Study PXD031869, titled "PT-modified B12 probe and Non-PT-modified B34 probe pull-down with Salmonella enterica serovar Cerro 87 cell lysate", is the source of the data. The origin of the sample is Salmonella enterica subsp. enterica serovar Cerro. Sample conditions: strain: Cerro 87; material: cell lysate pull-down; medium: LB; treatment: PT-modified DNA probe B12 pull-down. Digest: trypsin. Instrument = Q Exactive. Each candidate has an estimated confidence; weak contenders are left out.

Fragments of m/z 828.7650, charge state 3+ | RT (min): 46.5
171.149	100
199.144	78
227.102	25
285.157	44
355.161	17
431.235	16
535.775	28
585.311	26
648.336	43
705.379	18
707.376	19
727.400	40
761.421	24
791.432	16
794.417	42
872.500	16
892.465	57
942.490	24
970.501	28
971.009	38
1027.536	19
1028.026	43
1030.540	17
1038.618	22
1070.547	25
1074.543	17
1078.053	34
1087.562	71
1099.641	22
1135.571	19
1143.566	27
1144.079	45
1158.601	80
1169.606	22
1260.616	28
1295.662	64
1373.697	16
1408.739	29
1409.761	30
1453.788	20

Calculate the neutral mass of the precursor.
Neutral mass = 3 × (m/z − 1.00728) = 2483.273 Da.

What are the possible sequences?
VVMTNGVFDILHAGHVSYLANAR
Match confidence: 99%

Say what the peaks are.
| m/z | ion |
|---|---|
| 707.38 | y6 |
| 794.42 | y7 |
| 1030.54 | y9 |
| 1087.56 | y10 |
| 1158.60 | y11 |
| 1295.66 | y12 |
| 648.34 | y12++ |
| 1408.74 | y13 |
| 761.42 | y14++ |
| 892.47 | y16++ |
| 970.50 | y18++ |
| 1078.05 | y20++ |
| 1143.57 | y21++ |
| 199.14 | b2 |
| 431.24 | b4 |
| 1027.54 | b19++ |
| 1070.55 | y10-NH3 |
| 535.78 | y10-NH3++ |
| 171.15 | a2 |
| 971.01 | y18++ isotope |

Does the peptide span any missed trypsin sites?
Zero.